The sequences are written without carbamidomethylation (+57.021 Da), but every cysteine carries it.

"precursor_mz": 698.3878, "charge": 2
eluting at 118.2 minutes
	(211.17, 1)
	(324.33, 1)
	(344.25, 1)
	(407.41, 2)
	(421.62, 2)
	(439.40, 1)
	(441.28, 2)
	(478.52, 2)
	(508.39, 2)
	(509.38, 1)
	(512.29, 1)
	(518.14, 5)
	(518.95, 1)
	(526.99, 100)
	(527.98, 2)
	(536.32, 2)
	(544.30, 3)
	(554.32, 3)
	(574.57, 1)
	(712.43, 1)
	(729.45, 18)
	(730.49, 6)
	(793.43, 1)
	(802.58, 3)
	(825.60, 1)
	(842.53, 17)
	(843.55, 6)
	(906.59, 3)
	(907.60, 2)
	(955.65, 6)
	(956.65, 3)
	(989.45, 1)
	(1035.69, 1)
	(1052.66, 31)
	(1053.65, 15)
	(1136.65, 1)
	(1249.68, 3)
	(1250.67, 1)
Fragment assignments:
ion	m/z
y3	407.41
b4	441.28
y8 2+	478.52
y9 2+	526.99
b5-H2O	536.32
y4	544.30
b5	554.32
y6	729.45
y6 isotope	730.49
y7	842.53
y7 isotope	843.55
y8	955.65
y8 isotope	956.65
y9	1052.66
y9 isotope	1053.65
b10	1136.65
b11	1249.68
b11 isotope	1250.67
Candidates:
#1 DDIPLLANHFLK	0.50
#2 EDVPLLANHFLK	0.45
The fragments do not clearly separate these candidates.
Measured neutral mass: 1394.761 Da

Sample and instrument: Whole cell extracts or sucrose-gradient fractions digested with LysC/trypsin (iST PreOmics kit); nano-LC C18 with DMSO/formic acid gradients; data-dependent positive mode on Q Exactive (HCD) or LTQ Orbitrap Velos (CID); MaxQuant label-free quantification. Conditions of this sample: organism: Bdellovibrio bacteriovorus; material: cells; extract: sucrose gradient top fraction (soluble cytosolic proteins); method: LTQ Orbitrap Velos, CID, 120 min stepped gradient. Cleaved with trypsin. Spectra were acquired by CID fragmentation. Expect fragment mass errors of up to 0.5 m/z.